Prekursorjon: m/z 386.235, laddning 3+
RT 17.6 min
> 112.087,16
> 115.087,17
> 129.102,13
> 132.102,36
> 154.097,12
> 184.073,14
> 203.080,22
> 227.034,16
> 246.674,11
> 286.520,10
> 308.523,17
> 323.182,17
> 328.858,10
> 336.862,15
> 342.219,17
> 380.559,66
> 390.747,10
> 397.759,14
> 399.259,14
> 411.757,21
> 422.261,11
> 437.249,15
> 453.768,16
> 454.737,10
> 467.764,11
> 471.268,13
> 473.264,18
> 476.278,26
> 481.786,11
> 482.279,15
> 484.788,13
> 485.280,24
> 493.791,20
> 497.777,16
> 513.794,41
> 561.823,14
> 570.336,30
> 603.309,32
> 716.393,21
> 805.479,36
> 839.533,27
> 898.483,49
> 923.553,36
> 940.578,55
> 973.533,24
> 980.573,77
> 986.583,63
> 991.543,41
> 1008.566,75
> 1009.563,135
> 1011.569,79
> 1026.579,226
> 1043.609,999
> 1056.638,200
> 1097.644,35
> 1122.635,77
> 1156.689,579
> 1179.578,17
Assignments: 132.10 -> y1 +L, 603.31 -> y5, 716.39 -> y6 +L, 342.22 -> b5^2, 839.53 -> b6 +R, 484.79 -> b7^2 +E, 1011.57 -> y8-NH3, 411.76 -> b6-NH3^2, 476.28 -> b7-NH3^2, 1008.57 -> b8-NH3, 380.56 -> prec-NH3^3, 1156.69 -> prec, 112.09 -> imm. R-NH3
Proposed peptide: KRRLEREGL
ID confidence: 90%
Runners-up: nothing close
Molecular formula: C48H89N19O14
Calculated mass: 1155.6836 Da
Explained intensity: 28%
Bonds covered: 6 of 8
From protein: Lysine-specific demethylase 5B (KDM5B, Q9UGL1)
Protein positions: 1411-1419
Organism: Homo sapiens
Observed mass: 1155.683 Da

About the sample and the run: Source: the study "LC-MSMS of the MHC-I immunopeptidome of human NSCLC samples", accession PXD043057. The biological material was derived from Homo sapiens. Measurement was carried out with no protease digestion. The data come from orbitrap.